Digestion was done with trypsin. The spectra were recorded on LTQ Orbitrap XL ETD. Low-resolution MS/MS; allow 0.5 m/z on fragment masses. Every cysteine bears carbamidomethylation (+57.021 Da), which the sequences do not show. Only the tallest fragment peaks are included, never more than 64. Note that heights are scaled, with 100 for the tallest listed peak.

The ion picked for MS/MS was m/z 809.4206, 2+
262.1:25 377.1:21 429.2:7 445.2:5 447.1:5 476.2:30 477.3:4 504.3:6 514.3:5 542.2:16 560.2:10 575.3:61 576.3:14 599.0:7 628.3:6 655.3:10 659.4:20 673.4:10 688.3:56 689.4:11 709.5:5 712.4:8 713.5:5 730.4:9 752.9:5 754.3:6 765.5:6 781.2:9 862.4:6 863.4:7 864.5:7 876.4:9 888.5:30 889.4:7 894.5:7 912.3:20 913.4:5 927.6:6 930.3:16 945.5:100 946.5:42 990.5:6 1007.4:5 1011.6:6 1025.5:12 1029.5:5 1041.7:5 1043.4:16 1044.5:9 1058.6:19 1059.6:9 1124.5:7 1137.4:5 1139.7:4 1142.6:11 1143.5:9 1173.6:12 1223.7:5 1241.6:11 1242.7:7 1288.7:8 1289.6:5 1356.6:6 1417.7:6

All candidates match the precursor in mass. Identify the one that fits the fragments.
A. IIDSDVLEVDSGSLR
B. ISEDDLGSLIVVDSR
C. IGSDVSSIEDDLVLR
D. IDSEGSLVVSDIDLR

Option B, ISEDDLGSLIVVDSR. Tally of matched b and y ions: 3 for A, 22 for B, 4 for C and 4 for D.

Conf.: 99%
Annotated peaks: y2 = 262.1; y3 = 377.1; y4 = 476.2; y5 = 575.3; y6 = 688.3; y8 = 888.5; y9 = 945.5; y10 = 1058.6; y11 = 1173.6; y12 = 1288.7; y13 = 1417.7; y13^2 = 709.5; y14^2 = 752.9; b4 = 445.2; b5 = 560.2; b6 = 673.4; b7 = 730.4; b9 = 930.3; b10 = 1043.4; b11 = 1142.6; b12 = 1241.6; b13 = 1356.6; y9-H2O = 927.6; y10-NH3 = 1041.7; b5-H2O = 542.2; b6-H2O = 655.3; b7-H2O = 712.4; b10-H2O = 1025.5; b11-H2O = 1124.5; b12-H2O = 1223.7; y4 iso1 = 477.3; y5 iso1 = 576.3; y6 iso1 = 689.4; b7-H2O iso1 = 713.5; y8 iso1 = 889.4; y9 iso1 = 946.5; b10 iso1 = 1044.5; y10 iso1 = 1059.6; b11 iso1 = 1143.5; b12 iso1 = 1242.7; y12 iso1 = 1289.6